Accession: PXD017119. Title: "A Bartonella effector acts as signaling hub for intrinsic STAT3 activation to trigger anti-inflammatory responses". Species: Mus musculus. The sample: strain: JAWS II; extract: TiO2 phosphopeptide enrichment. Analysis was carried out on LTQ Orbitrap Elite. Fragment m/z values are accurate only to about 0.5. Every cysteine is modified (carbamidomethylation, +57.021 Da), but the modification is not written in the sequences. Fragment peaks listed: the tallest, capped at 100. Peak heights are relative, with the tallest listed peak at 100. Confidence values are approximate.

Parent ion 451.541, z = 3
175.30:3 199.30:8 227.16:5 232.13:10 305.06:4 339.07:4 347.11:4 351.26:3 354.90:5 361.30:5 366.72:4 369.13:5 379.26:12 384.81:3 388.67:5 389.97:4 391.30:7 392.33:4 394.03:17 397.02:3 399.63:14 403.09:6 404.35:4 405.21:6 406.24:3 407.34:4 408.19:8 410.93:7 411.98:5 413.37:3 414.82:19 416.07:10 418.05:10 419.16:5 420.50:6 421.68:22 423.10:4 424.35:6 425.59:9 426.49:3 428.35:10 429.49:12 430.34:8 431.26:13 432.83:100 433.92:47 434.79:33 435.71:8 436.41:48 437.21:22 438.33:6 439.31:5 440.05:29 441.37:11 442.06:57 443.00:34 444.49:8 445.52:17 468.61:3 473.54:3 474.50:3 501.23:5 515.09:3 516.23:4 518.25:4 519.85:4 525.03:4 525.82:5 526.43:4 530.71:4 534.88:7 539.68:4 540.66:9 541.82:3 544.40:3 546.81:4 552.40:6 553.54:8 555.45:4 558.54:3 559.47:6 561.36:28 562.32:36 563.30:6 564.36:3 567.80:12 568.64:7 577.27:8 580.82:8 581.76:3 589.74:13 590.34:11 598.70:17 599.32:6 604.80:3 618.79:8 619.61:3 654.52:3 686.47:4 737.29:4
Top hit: MVTTKM[+15.9949]T[+79.9663]AAFR
Match probability: 30%
Could also be: DTGSEGNTRAESK at M+1 10%; M[+15.9949]VTTKMT[+79.9663]AAFR 5%; MVT[+79.9663]TKM[+15.9949]TAAFR 5%
Interpreted peaks (top candidate):
436.41,b7-H2O 2+
561.36,b5
580.82,b10-H2O 2+
589.74,b10 2+